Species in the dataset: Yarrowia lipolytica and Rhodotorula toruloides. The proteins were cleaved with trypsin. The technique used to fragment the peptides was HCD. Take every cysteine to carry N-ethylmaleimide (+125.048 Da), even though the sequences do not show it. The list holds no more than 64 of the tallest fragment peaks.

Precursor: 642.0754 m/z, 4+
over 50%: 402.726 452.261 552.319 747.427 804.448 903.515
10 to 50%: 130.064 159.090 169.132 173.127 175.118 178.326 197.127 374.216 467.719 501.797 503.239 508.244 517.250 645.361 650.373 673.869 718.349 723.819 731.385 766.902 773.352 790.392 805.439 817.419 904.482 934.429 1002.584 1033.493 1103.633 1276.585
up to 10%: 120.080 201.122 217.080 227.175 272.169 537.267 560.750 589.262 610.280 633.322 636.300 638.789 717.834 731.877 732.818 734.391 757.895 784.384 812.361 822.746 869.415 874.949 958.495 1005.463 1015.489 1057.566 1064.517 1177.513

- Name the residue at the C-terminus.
  R (arginine).

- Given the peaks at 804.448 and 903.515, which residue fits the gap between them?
  The residue mass of valine (V) is 99.068, which matches the gap of 99.067.

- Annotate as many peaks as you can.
  - y1, 175.118
- y5, 650.373
- y6, 747.427
- y6^2, 374.216
- y7, 804.448
- y7^2, 402.726
- y8, 903.515
- y8^2, 452.261
- y9, 1002.584
- y9^2, 501.797
- y10, 1103.633
- y10^2, 552.319
- y11^2, 645.361
- y12^2, 673.869
- y13^2, 731.385
- y14^2, 766.902
- y16^2, 874.949
- y22^3, 790.392
- y23^3, 822.746
- b2, 197.127
- b8, 817.419
- b10, 1033.493
- b10^2, 517.250
- b12^2, 610.280
- b13, 1276.585
- b13^2, 638.789
- y14-H2O^2, 757.895
- b10-H2O, 1015.489
- b10-H2O^2, 508.244
- b15-H2O^2, 773.352
- a2, 169.132
- internal-TV-CO, 173.127
- internal-TV, 201.122
- internal-ES, 217.080
- imm(W), 159.090

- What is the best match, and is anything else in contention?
  VPPHTVGESEADGWTVVGPPHLQR - 99%

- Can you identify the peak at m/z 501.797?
  Ion y9^2 is the peak at m/z 501.797: the last 9 residues (VVGPPHLQR), charge 2+.

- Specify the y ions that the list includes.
  y1, y5, y6, y7, y8, y9, y10, y11, y12, y13, y14, y16, y22 and y23.

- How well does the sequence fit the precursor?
  theoretical_mz=642.0766; error=-1.8 ppm.

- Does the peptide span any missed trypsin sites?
  No missed sites.